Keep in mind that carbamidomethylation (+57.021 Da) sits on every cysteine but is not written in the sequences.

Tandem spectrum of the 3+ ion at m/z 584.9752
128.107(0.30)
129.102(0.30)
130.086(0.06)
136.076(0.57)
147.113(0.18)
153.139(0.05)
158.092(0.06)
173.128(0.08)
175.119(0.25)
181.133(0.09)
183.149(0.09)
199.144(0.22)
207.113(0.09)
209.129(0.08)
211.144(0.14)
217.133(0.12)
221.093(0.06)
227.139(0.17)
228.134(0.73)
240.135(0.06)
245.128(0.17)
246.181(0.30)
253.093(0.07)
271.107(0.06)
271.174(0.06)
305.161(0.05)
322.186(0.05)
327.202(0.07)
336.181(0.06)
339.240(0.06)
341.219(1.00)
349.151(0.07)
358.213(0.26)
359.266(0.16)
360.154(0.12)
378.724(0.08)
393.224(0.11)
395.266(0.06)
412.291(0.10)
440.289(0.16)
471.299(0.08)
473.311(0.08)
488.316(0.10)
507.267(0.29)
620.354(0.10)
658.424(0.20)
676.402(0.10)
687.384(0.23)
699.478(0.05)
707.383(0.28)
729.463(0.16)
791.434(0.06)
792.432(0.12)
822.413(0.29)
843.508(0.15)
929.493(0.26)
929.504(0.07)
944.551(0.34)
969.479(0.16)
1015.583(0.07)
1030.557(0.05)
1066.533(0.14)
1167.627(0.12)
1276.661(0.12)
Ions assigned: 136.08 Y immonium | 822.41 y7 | 507.27 y4 | 707.38 y6 | 358.21 internal-LPF | 175.12 y1 | 687.38 b6 | 969.48 y8 | 1066.53 y9 | 360.15 internal-PFD | 1276.66 y11 | 393.22 y3 | 620.35 y5 | 349.15 b3 | 158.09 y1-NH3 | 221.09 b2 | 339.24 internal-KPL | 305.16 y2-NH3 | 322.19 y2
Candidates, best first:
- YGQKPLPFDSLNAFR, 99%
Modified residues: none; Calculated monoisotopic mass: 1751.8995 Da; Precursor error: +2.4 ppm; Intensity explained: 32%; Cleavages seen: 12 of 14; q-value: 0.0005; Organism: Mus musculus

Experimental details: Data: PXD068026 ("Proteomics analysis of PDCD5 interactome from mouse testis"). This one is from Mus musculus. The study identifies proteins that interact with PDCD5 in mouse testis. PDCD5 was immunoprecipitated from wild type mouse testis and the co-purified proteins were identified by LC-MS/MS. Conditions of this sample: material: testis; genotype: wild type; extract: PDCD5 immunoprecipitate. Digestion protease: trypsin. The mass spectrometer was Q Exactive Plus. Fragment m/z values are singly charged equivalents where a charge could be assigned, and as recorded otherwise.